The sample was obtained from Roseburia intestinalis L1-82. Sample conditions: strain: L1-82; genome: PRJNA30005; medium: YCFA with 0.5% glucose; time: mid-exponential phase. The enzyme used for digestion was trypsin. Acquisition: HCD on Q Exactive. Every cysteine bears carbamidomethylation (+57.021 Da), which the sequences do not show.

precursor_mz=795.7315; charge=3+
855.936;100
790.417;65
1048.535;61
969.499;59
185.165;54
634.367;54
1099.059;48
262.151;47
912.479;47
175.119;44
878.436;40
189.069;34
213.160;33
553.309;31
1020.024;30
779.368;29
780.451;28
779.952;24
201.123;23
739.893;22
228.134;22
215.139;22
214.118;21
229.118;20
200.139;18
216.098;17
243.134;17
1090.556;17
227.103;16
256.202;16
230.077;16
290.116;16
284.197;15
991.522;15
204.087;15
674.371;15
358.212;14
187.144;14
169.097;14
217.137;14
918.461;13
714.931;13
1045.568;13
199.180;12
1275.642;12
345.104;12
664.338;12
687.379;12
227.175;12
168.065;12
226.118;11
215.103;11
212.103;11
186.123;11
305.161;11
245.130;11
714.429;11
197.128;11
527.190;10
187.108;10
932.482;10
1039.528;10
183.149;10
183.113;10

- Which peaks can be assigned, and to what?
  175.119 is y1, 186.123 is internal-NV-CO, 189.069 is b2, 200.139 is internal-NL-CO, 201.123 is internal-LD-CO, 214.118 is internal-NV, 215.139 is internal-LE-CO, 216.098 is internal-TN, 217.137 is internal-LM-CO, 228.134 is internal-NL, 229.118 is internal-LD, 230.077 is internal-DN, 243.134 is internal-LE, 245.130 is internal-LM, 290.116 is b3, 305.161 is y2-NH3, 553.309 is y9^2, 634.367 is y5, 674.371 is y11^2, 739.893 is y12^2, 790.417 is y13^2, 855.936 is y14^2, 912.479 is y15^2, 969.499 is y16^2, 1020.024 is y17^2, 1039.528 is y18-H2O^2, 1048.535 is y18^2, 1099.059 is y19^2

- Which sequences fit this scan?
  GMTGTNLMTMLESRLDNVVFR [99%]

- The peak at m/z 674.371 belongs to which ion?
  mz=674.371; ion=y11^2; description=the last 11 residues (LESRLDNVVFR), charge 2+